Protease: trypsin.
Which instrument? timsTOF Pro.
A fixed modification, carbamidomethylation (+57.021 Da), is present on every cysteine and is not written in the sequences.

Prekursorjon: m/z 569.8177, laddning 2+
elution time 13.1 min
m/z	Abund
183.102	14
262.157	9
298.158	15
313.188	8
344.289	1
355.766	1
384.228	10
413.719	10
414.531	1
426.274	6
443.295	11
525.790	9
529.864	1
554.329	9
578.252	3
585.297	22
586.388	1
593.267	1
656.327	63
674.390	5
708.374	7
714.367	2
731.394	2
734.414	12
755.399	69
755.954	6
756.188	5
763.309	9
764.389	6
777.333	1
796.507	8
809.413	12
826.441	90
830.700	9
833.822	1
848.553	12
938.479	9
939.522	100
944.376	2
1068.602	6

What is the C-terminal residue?
Arginine, written R.

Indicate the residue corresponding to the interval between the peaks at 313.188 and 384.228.
With a residue mass of 71.037, alanine (A) matches the gap of 71.040.

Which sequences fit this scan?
{"AQLAVACIHR": 0.99}

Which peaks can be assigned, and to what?
939.522 = y8 | 826.441 = y7 | 755.399 = y6 | 656.327 = y5 | 585.297 = y4 | 809.413 = y7-17 | 384.228 = b4 | 413.719 = y7(2+) | 554.329 = b6 | 313.188 = b3 | 714.367 = b7